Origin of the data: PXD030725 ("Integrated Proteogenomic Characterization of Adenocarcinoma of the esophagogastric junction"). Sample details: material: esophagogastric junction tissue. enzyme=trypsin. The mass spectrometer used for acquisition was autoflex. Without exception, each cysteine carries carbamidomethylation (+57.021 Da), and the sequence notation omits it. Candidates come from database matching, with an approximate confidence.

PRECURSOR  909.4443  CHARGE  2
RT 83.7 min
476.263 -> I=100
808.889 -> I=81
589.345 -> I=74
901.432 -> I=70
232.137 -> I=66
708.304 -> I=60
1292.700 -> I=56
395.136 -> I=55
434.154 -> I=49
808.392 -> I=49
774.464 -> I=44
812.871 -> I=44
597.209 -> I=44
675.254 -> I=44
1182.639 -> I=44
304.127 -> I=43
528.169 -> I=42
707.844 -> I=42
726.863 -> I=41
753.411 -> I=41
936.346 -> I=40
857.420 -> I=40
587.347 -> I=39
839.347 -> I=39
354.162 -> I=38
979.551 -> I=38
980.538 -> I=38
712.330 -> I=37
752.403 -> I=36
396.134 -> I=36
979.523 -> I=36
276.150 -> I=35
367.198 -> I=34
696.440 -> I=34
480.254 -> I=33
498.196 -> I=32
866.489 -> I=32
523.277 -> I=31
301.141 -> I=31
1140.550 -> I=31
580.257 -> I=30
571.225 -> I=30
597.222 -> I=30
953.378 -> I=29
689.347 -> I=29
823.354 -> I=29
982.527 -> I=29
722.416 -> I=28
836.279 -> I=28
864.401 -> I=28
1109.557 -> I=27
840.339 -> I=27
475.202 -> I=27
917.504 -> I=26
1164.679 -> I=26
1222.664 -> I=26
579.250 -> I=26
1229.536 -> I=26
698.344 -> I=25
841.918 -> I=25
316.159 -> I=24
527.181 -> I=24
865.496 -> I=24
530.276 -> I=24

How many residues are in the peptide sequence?
The peptide is 15 residues long.

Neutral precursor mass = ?
M = (m/z − 1.00728) × 2 = 1816.874 Da.

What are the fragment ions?
232.137 [y2], 476.263 [y4], 589.345 [y5], 752.403 [y6], 865.496 [y7], 979.551 [y8], 1292.700 [y11], 726.863 [y12^2], 808.392 [y13^2], 597.222 [b5], 839.347 [b7], 953.378 [b8], 1229.536 [b10], 936.346 [b8-NH3], 395.136 [AYC internal], 808.889 [y13^2 M+1]

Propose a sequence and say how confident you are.
MAYCALENLYLLMGR
Match confidence: 99%
Next best: -